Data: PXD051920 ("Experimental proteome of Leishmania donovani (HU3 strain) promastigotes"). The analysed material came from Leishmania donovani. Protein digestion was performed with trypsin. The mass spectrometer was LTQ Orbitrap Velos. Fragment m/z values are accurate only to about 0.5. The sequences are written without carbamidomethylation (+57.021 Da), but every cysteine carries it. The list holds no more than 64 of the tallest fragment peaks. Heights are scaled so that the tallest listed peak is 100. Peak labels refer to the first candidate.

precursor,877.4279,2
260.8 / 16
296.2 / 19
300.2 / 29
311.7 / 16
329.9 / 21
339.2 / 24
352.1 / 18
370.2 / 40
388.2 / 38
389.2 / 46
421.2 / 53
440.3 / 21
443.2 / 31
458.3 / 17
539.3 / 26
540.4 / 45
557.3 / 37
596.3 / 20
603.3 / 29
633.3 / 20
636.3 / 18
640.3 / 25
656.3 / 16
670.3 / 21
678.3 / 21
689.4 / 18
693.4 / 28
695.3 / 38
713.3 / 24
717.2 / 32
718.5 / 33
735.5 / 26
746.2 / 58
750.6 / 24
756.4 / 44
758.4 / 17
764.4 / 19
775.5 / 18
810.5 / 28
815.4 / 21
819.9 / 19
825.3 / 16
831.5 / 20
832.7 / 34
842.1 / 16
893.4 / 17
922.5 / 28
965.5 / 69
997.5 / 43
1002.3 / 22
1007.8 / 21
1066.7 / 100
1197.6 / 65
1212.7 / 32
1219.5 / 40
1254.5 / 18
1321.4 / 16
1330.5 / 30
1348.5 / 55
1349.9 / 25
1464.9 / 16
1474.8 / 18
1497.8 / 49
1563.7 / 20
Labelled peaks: y10 = 1066.7, y9 = 965.5, y11 = 1197.6, y4-H2O = 370.2, y4 = 388.2, b5 = 557.3, y7 = 717.2, b5-H2O = 539.3, b3-H2O = 339.2, b6-H2O = 670.3, a4 = 458.3
Sequences that fit: {"EQVEAMTTFDTLPSGK": 0.90}
Mods: none; Formula: C75H120N18O28S; Calculated mass: 1752.8240 Da; Bonds covered: 5 of 15; Precursor neutral mass: 1752.841 Da; Residues the ladder does not order: E1-A5, T8-F9, D10-L12, P13-K16